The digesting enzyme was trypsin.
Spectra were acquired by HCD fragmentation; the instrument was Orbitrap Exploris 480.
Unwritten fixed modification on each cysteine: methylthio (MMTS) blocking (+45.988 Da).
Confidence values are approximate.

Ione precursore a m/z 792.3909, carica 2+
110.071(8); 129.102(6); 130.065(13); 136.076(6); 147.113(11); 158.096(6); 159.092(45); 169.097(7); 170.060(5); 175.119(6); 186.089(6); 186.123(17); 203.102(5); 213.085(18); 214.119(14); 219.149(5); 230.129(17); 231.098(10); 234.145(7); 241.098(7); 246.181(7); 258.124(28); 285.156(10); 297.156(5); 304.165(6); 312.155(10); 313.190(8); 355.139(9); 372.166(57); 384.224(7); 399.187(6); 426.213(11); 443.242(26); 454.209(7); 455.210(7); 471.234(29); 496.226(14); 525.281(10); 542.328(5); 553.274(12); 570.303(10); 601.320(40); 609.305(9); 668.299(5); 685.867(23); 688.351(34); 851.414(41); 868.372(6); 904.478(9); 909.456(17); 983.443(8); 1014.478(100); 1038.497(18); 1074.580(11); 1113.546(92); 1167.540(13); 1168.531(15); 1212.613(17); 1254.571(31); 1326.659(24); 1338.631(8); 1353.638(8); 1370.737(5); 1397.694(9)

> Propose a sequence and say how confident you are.
WANVVYYSPEEVK
Match confidence: almost certain, 99%

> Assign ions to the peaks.
1014.478 y8; 1113.546 y9; 372.166 b3; 159.092 immonium W; 851.414 y7; 601.320 y5; 688.351 y6; 471.234 b4; 258.124 b2; 443.242 a4; 1326.659 y11; 186.123 internal NV-CO; 1212.613 y10; 230.129 a2; 214.119 internal NV; 553.274 b5-NH3; 147.113 y1; 426.213 y7²⁺; 285.156 internal ANV; 570.303 b5; 355.139 b3-NH3; 1397.694 y12; 455.210 internal PEEV; 454.209 b4-NH3; 384.224 internal ANVV; 246.181 y2; 129.102 y1-H2O; 136.076 immonium Y; 186.089 internal AN

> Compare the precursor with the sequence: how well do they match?
The m/z calculates to 792.3907, so the error is +0.3 ppm.

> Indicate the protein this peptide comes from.
Serum paraoxonase/arylesterase 2 (Pon2, Q6AXM8), residues 201 to 213.